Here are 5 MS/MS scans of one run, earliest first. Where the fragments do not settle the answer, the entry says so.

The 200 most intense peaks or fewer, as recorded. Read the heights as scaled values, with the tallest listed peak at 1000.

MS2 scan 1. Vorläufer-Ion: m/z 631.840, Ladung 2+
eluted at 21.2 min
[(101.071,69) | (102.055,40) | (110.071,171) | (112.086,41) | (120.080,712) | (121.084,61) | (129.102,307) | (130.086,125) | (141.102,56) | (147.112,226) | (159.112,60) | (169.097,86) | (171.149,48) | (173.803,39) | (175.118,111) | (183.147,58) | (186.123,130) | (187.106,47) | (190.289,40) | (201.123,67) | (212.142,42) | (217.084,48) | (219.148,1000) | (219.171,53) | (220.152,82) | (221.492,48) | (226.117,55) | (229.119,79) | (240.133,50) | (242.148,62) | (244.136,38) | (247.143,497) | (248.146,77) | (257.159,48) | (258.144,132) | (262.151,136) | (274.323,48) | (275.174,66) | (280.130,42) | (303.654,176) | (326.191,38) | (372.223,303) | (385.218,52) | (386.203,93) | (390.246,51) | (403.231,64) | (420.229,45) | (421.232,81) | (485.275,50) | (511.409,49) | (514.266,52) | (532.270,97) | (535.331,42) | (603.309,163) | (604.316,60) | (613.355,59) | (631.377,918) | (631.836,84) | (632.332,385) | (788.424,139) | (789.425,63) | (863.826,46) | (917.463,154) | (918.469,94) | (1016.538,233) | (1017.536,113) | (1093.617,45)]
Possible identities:
#1 FVVEK(cam)AEQQK (favoured, 75%)
What each peak is:
219.148: a2
120.080: F immonium
247.143: b2
129.102: y1-H2O
1016.538: y8
147.112: y1
603.309: y5
917.463: y7
788.424: y6
258.144: y2-NH3
130.086: y1-NH3
1017.536: y8 iso1
532.270: y4
918.469: y7 iso1
386.203: y3-NH3
631.836: parent²⁺
220.152: a2 iso1
229.119: int. VE
248.146: b2 iso1
101.071: Q immonium
201.123: int. VE-CO
275.174: y2
403.231: y3
789.425: y6 iso1
121.084: F immonium iso1
604.316: y5 iso1
385.218: y3-H2O
514.266: y4-H2O
485.275: int. VEK(cam)A
257.159: y2-H2O
102.055: E immonium

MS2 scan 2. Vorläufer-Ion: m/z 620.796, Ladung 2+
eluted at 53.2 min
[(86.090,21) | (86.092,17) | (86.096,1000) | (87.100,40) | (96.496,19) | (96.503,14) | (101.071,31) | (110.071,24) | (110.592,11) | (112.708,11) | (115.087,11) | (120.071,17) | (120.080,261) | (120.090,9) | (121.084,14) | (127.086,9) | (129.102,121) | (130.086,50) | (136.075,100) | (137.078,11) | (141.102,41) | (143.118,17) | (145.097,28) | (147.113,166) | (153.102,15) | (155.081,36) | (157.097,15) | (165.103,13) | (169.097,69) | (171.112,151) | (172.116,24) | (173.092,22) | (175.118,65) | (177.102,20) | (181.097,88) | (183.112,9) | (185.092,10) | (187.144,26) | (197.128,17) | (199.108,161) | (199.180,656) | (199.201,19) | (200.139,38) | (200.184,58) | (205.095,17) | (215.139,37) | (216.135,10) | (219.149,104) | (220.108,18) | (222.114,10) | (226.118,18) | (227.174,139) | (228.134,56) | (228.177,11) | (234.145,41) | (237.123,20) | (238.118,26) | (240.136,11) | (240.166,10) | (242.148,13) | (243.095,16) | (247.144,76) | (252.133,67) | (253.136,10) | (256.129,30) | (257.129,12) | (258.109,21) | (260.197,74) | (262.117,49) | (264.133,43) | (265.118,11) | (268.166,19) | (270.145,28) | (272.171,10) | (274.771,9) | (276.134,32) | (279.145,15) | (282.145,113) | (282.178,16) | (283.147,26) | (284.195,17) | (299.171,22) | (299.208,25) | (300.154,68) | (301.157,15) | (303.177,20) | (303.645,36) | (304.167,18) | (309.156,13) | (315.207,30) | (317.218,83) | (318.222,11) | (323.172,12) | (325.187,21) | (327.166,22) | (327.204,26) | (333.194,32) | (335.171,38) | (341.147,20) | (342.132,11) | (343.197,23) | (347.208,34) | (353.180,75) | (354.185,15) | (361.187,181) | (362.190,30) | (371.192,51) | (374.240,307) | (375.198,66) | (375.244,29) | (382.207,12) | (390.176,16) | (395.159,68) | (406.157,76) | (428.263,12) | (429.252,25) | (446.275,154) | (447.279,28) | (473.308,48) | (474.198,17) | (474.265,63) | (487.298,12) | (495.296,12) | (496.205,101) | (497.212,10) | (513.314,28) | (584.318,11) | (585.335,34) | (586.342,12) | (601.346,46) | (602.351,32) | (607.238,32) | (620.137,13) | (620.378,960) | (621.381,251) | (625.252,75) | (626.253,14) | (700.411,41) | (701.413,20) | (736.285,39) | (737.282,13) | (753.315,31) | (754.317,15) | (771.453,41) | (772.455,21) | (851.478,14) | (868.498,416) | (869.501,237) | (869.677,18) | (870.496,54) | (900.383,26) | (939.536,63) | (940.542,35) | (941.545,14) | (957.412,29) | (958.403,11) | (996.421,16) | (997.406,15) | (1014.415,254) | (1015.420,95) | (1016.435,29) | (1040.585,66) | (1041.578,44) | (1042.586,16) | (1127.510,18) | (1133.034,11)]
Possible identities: no confident match

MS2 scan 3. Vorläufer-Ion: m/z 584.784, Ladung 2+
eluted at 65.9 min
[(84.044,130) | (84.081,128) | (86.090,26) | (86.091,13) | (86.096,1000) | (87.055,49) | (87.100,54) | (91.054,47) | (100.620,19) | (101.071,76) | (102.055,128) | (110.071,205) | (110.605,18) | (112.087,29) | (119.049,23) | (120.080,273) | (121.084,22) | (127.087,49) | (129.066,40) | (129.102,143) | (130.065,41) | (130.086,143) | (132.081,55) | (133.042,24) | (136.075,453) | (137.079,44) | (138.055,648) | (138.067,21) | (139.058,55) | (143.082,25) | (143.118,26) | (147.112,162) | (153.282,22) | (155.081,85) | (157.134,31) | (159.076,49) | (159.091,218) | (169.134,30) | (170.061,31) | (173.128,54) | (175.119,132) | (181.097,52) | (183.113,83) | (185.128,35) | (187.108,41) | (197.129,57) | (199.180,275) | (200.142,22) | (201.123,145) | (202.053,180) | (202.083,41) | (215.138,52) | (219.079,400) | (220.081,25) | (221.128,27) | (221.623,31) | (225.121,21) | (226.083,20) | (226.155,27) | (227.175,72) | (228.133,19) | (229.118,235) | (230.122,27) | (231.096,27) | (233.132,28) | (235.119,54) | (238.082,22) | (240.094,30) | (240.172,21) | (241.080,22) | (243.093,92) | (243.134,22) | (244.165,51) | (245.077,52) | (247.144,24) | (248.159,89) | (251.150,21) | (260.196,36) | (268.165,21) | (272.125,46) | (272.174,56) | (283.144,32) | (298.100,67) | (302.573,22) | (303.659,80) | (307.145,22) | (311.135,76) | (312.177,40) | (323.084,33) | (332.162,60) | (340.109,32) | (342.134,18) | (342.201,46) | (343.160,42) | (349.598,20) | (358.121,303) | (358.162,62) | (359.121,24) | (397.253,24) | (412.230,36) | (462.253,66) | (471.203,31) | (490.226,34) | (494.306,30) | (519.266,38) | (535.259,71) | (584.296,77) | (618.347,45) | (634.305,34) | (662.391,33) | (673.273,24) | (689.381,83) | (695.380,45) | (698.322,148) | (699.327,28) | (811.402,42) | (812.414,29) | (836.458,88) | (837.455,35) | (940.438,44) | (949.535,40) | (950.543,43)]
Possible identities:
#1 LDELYGTW(ox)R (uncertain, 45%)
What each peak is:
86.096: L/I immonium
136.075: Y immonium
229.118: b2
159.091: W immonium
698.322: y5
201.123: a2
175.119: y1
84.044: E-H2O immonium
102.055: E immonium
535.259: y4
358.162: b3
87.100: L/I immonium iso1
940.438: y7
137.079: Y immonium iso1
811.402: y6
634.305: b5
112.087: R-NH3 immonium
699.327: y5 iso1
230.122: b2 iso1

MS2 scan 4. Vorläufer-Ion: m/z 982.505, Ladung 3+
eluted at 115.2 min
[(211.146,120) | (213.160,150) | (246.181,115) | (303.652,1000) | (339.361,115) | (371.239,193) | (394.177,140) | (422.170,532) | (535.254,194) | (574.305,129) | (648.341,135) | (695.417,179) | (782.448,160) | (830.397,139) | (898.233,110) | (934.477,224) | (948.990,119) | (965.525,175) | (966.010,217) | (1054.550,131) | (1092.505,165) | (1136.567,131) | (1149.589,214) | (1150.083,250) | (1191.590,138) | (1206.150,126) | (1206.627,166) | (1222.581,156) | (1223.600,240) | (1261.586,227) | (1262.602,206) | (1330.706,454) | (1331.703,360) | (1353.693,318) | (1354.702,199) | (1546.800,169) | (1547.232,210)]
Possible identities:
#1 Q(-nh3)YFLLSSQVGLHPEYREDLEALQVK (outside chance, 35%)
What each peak is:
422.170: b3
1150.083: y20²⁺ iso1
1149.589: y20²⁺
535.254: b4
394.177: a3
648.341: b5
1206.150: y21²⁺
948.990: y16²⁺
246.181: y2

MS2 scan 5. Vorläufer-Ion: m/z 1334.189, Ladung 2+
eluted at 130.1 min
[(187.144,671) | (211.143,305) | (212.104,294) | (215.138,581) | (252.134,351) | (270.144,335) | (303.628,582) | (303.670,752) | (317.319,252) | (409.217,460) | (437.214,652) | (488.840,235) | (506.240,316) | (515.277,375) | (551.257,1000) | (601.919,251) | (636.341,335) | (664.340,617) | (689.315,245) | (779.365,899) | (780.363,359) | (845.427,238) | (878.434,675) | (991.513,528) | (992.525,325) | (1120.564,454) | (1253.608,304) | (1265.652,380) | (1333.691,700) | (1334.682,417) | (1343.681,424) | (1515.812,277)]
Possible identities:
#1 LM(ox)LHMHVDRDPQESVVPVRYAR selected as M+3 (outside chance, 15%)
#2 LMLHM(ox)HVDRDPQESVVPVRYAR selected as M+3 (outside chance, 15%)
These differ only in where the modification sits.
What each peak is, taking the likeliest candidate:
779.365: b6
878.434: b7
409.217: y3
780.363: b6 iso1
1515.812: y13

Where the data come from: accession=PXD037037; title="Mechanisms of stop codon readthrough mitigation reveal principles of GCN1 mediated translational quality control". Organisms in this study: Caenorhabditis elegans and Homo sapiens. The protease used was trypsin. Fragmentation: HCD; instrument: Q Exactive HF.